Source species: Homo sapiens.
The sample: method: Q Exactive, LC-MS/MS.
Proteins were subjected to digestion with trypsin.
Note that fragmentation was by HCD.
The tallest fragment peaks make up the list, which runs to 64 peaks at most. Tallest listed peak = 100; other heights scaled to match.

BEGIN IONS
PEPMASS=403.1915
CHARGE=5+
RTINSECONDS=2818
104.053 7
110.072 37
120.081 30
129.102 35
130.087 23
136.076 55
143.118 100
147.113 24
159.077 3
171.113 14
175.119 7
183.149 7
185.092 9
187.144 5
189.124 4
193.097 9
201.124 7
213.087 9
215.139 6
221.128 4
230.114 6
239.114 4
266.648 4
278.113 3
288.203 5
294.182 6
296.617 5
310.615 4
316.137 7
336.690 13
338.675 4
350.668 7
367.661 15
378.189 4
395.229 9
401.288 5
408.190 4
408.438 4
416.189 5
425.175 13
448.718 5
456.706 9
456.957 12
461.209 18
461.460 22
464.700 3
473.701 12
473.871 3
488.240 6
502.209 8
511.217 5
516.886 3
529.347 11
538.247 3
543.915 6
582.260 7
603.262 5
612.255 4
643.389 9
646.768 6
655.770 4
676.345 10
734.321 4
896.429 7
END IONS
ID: GIPDGHRHMN[+0.9840]GYGSHTFK
Estimated confidence: 98%
Modifications: deamidation on N10
Calculated mass: 2010.9119 Da
Share of listed intensity explained: 58%
Organism: Homo sapiens
Neutral mass: 2010.921 Da
Order taken from the database: G1-I2, G5-N10, G11-Y12, G13-S14
Peak annotations: 104.05 -> imm M | 110.07 -> imm H | 120.08 -> imm F | 129.10 -> y1-H2O | 130.09 -> y1-NH3 | 136.08 -> imm Y | 143.12 -> a2 | 147.11 -> y1 | 171.11 -> b2 | 185.09 -> internal PD-CO | 213.09 -> internal PD | 239.11 -> internal HT | 266.65 -> y4(2+) | 278.11 -> internal GYG | 294.18 -> y2 | 338.68 -> y6(2+) | 395.23 -> y3 | 448.72 -> y8(2+) | 543.92 -> y14(3+) | 582.26 -> y15(3+) | 676.35 -> y6 | 896.43 -> y8